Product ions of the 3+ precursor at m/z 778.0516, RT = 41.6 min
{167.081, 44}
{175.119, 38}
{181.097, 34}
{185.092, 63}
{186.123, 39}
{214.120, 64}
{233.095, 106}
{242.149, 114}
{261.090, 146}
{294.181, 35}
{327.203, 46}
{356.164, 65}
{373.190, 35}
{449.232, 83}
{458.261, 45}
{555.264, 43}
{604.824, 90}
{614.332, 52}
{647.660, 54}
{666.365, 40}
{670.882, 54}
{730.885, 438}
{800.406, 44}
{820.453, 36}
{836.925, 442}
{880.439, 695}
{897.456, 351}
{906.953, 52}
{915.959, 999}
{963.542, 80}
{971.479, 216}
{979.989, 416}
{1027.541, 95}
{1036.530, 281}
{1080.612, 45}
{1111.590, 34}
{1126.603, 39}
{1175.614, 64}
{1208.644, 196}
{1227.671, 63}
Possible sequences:
#1 EMLQASPDERPDITQIWFR	0.99
Calculated mass: 2331.1318 Da; Mass error: +0.5 ppm; Bond coverage: 10 of 18; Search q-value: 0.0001; Observed mass: 2331.133 Da; Residues the ladder does not order: E1-M2, P7-D8, P11-D12, I13-F18
Ion assignments:
{167.081, 44} = SP-H2O internal
{175.119, 38} = y_1
{181.097, 34} = unknown
{185.092, 63} = SP internal
{186.123, 39} = unknown
{214.120, 64} = unknown
{233.095, 106} = a_2
{242.149, 114} = LQ internal
{261.090, 146} = b_2
{294.181, 35} = unknown
{327.203, 46} = unknown
{356.164, 65} = b_3-H2O
{373.190, 35} = MLQ internal
{449.232, 83} = unknown
{458.261, 45} = unknown
{555.264, 43} = b_5-H2O
{604.824, 90} = unknown
{614.332, 52} = unknown
{647.660, 54} = unknown
{666.365, 40} = y_10++
{670.882, 54} = unknown
{730.885, 438} = y_11++
{800.406, 44} = unknown
{820.453, 36} = unknown
{836.925, 442} = y_13++
{880.439, 695} = y_14++
{897.456, 351} = unknown
{906.953, 52} = y_15-H2O++
{915.959, 999} = y_15++
{963.542, 80} = y_7
{971.479, 216} = y_16-NH3++
{979.989, 416} = y_16++
{1027.541, 95} = unknown
{1036.530, 281} = y_17++
{1080.612, 45} = unknown
{1111.590, 34} = unknown
{1126.603, 39} = unknown
{1175.614, 64} = y_9
{1208.644, 196} = unknown
{1227.671, 63} = unknown
Probably mixed in: IGSSLIAQAADVPTLPWSGSHVK/3 at m/z 778.75, with 458.261 b_5, 800.406 y_7, 897.456 y_8, 1027.541 b_11, 1111.590 y_10, 1126.603 b_12, 1208.644 y_11

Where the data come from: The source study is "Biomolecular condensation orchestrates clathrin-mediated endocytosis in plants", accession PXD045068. The biological source of the sample is Arabidopsis thaliana. Recorded for this sample: strain: PSB-D; material: cell suspension culture. Peptides were generated by digestion with trypsin. Acquisition was done on Q Exactive.